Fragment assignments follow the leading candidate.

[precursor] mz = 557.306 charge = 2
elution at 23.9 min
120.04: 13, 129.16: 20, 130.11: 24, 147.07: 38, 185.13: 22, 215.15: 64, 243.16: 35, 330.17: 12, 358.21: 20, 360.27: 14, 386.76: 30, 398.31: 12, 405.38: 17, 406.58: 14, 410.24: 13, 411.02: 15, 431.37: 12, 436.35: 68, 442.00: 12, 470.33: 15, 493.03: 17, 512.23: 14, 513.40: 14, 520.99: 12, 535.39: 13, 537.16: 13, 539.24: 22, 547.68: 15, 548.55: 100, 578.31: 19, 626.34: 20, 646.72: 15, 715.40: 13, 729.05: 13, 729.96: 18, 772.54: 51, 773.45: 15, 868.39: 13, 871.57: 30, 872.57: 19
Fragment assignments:
147.07  y_1
360.27  y_3
431.37  y_4
578.31  y_5
715.40  y_6
358.21  y_6++
772.54  y_7
386.76  y_7++
871.57  y_8
436.35  y_8++
493.03  y_9++
243.16  b_2
868.39  b_8
129.16  y_1-H2O
130.11  y_1-NH3
215.15  a_2
548.55  precursor-H2O++
120.04  immonium F
773.45  y_7 iso1
872.57  y_8 iso1
Peptide matches:
* EIVGHFANVK	99%
Mods: none
Formula: C51H80N14O14
Calculated monoisotopic mass: 1112.5978 Da
Backbone bonds with an ion: 9 of 9
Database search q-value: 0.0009
Species: Ruminiclostridium cellulolyticum

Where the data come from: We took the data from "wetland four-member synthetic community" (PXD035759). Recorded for this sample: organism: Ruminiclostridium cellulolyticum + Desulfovibrio vulgaris + Methanospirillum hungatei + Methanosaeta concilii; strain: H10 + Hildenborough + JF-1 + GP6; material: cells (quad-culture cell pellet); medium: modified VM medium with 10 g/L cellulose. Proteins were subjected to digestion with trypsin. Spectra were recorded on LTQ Orbitrap Elite using HCD fragmentation. Low-resolution MS/MS; allow 0.5 m/z on fragment masses.